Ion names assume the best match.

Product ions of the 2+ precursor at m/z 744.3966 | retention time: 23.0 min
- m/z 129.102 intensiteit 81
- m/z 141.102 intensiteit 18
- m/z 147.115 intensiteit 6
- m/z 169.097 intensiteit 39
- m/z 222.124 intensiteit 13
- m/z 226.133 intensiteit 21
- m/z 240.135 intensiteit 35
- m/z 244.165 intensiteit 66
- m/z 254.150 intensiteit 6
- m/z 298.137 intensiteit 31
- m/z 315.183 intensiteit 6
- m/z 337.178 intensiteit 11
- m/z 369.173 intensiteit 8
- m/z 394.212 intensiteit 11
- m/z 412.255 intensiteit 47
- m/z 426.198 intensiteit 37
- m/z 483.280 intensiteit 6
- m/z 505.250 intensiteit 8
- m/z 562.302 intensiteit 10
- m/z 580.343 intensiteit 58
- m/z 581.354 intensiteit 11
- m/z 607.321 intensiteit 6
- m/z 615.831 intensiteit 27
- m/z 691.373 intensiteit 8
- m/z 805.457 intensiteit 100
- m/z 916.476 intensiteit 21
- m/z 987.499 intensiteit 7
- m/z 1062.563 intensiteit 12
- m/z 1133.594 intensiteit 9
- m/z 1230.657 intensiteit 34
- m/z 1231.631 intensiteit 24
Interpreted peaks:
147.115,y1 +K
244.165,y2 +P
412.255,y4 +PA
580.343,y6 +PA
805.457,y8 +PQ
1062.563,y10 +EQ
1133.594,y11 +A
1230.657,y12 +P
615.831,y12++
129.102,y1-H2O
691.373,y7-NH3
916.476,y9-NH3
607.321,y12-NH3++
240.135,b2-H2O
987.499,b9-H2O
141.102,PA-CO internal
169.097,PA internal
426.198,PAEQ internal
562.302,PQPAPA internal
Likeliest peptide: EKPAEQPQPAPAPK
Conf.: 99%
Modified residues: none; Theoretical neutral mass: 1486.7780 Da; Precursor error: +0.4 ppm; Share of listed intensity explained: 80%; Cleavages seen: 8 of 13; From protein: Choline binding protein A (cbpA, A0A0H2US50); Location: 441-454; Protein's organism: Streptococcus pneumoniae; Precursor neutral mass: 1486.779 Da

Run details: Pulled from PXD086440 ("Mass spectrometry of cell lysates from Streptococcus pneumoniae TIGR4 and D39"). The study's record names Streptococcus pneumoniae TIGR4 and Streptococcus pneumoniae D39. The digesting enzyme was trypsin. Analysis was carried out on Q Exactive HF.